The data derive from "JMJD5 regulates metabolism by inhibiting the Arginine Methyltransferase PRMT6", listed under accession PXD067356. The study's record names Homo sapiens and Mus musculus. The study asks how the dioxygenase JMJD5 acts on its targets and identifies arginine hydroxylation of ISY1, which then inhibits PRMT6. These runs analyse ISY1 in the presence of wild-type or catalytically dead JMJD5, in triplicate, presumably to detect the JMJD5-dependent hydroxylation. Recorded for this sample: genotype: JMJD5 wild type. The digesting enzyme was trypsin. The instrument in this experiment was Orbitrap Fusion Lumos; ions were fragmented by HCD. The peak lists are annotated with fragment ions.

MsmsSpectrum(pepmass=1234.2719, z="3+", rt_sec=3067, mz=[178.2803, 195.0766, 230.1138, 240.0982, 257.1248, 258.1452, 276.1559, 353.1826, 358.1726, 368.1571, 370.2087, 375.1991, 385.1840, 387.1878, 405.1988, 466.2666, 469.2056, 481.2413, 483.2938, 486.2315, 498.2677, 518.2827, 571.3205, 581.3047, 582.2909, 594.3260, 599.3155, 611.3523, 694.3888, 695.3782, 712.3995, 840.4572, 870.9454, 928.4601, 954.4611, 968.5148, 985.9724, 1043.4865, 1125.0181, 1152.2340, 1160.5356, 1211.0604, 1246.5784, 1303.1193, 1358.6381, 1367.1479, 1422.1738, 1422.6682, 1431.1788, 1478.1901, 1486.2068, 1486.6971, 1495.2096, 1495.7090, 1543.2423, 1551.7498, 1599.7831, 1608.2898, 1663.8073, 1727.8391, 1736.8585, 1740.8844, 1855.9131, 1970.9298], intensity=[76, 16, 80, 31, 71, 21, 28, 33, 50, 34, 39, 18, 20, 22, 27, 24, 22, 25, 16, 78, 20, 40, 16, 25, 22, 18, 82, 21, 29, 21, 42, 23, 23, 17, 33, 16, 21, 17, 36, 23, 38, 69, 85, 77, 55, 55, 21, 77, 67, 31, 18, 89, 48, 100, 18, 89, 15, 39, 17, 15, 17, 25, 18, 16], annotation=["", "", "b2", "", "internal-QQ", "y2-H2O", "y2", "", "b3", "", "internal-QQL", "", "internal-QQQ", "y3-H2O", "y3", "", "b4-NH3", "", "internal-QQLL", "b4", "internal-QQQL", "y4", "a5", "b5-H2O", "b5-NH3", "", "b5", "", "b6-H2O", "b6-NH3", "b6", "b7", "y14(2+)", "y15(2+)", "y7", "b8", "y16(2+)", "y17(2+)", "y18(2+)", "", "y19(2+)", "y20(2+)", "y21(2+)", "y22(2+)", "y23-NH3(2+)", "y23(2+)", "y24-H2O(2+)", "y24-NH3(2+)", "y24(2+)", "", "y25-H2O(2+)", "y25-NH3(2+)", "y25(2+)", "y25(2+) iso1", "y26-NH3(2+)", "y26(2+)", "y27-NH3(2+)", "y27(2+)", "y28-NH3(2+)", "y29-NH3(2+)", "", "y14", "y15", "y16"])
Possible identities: {"TQQQLLQQQLATAYDDDTTSLLRDC[+57.0215]YLLEEK": "99%"}
Chemical formula: C158H254N42O58S | Monoisotopic mass: 3699.7938 Da | Matched intensity: 85% | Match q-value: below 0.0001 | Source protein: Afadin- and alpha-actinin-binding protein (SSX2IP, Q9Y2D8) | Residues: 399-429 | Observed mass: 3699.794 Da | Order taken from the database: T1-Q2, T18-D24, C25-L27, E30-K31